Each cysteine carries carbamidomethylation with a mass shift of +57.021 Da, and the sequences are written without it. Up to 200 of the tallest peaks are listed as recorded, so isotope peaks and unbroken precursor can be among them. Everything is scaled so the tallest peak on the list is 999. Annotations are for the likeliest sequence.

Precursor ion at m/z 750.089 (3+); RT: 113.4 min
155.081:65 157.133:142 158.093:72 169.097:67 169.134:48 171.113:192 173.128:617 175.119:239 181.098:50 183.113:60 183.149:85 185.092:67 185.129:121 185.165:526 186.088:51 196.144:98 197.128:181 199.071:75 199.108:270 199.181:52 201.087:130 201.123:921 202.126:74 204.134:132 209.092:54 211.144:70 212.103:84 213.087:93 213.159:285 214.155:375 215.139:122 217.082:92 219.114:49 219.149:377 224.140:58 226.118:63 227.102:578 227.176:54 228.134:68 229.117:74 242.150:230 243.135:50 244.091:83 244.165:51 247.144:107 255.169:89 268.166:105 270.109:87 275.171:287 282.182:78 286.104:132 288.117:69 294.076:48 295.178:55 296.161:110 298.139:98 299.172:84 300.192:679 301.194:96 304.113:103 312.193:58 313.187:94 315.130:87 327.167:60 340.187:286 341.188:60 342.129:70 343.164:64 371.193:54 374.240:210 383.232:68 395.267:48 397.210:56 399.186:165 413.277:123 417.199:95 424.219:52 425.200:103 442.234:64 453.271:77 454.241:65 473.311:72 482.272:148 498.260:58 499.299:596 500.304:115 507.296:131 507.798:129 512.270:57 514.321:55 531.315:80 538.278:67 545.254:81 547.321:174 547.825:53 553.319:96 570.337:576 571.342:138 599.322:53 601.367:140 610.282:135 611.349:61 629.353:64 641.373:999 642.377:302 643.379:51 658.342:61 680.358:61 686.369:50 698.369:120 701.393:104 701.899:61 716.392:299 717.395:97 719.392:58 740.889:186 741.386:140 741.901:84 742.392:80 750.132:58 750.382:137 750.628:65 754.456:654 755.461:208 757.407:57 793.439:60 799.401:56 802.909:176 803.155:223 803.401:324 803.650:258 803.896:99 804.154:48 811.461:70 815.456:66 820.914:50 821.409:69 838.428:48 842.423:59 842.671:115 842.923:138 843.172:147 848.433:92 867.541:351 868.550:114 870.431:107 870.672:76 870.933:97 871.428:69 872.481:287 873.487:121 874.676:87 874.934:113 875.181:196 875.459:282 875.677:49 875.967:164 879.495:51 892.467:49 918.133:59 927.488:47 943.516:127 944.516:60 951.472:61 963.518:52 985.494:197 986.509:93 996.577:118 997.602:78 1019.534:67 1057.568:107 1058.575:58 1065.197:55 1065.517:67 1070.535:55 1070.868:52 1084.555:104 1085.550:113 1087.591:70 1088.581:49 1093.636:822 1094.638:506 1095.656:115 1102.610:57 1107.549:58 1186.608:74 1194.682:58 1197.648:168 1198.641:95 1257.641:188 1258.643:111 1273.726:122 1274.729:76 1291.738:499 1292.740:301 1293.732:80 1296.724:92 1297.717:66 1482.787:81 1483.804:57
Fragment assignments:
- 157.133: internal LA-CO
- 158.093: y1-NH3+
- 169.097: internal AP
- 171.113: internal PT-CO
- 173.128: a2+
- 175.119: y1+
- 181.098: internal PT-H2O
- 183.113: b2-H2O+
- 185.129: internal LA
- 185.165: internal LV-CO
- 197.128: internal IT-H2O
- 199.071: internal TD-H2O
- 199.108: internal PT
- 199.181: internal IL-CO
- 201.123: b2+
- 202.126: b2+ 13C
- 209.092: internal PE-H2O
- 212.103: internal PN
- 213.159: internal LV
- 214.155: internal IQ-CO
- 215.139: internal IT
- 217.082: internal TD
- 226.118: internal QP
- 227.102: internal PE
- 227.176: internal IL
- 228.134: internal NI
- 242.150: internal IQ
- 243.135: internal EI
- 282.182: b3-H2O+
- 286.104: internal TDS-H2O
- 296.161: internal PTP
- 300.192: b3+
- 301.194: b3+ 13C
- 304.113: internal TDS
- 327.167: internal QPT
- 340.187: internal PEI
- 341.188: internal PEI 13C
- 395.267: b4-H2O+
- 413.277: b4+
- 417.199: internal ITDS
- 424.219: internal QPTP
- 425.200: internal PTPE
- 453.271: internal PEIL
- 482.272: y4-NH3+
- 499.299: y4+
- 500.304: y4+ 13C
- 514.321: b5+
- 547.321: y10++
- 547.825: y10++ 13C
- 570.337: y5+
- 571.342: y5+ 13C
- 629.353: b6+
- 641.373: y6+
- 642.377: y6+ 13C
- 643.379: y6+ 13C2
- 698.369: b7-H2O+
- 701.393: y13-H2O++
- 701.899: y13-H2O++ 13C
- 754.456: y7+
- 755.461: y7+ 13C
- 811.461: b8-H2O+
- 867.541: y8+
- 868.550: y8+ 13C
- 996.577: y9+
- 1093.636: y10+
- 1094.638: y10+ 13C
- 1194.682: y11+
- 1273.726: y12-H2O+
- 1274.729: y12-H2O+ 13C
- 1291.738: y12+
- 1292.740: y12+ 13C
Candidate sequences:
1. SLVITDSIQPTPEILAAPNIR | almost certain, 99%
Elemental formula: C100H170N26O32; Bond coverage: 15 of 20; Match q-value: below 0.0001; Source protein: Ribose-phosphate pyrophosphokinase (prs, Q5LNP4); Measured neutral mass: 2247.245 Da; Order taken from the database: S1-L2, S7-Q9, P18-I20

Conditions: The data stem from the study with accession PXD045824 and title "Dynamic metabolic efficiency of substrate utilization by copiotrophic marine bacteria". Organisms in this study: Alteromonas macleodii and Ruegeria pomeroyi DSS-3. The sample: strain: DSS-3; material: cells; medium: glucose + acetate. Proteolysis was carried out with trypsin. Which instrument? Orbitrap Fusion.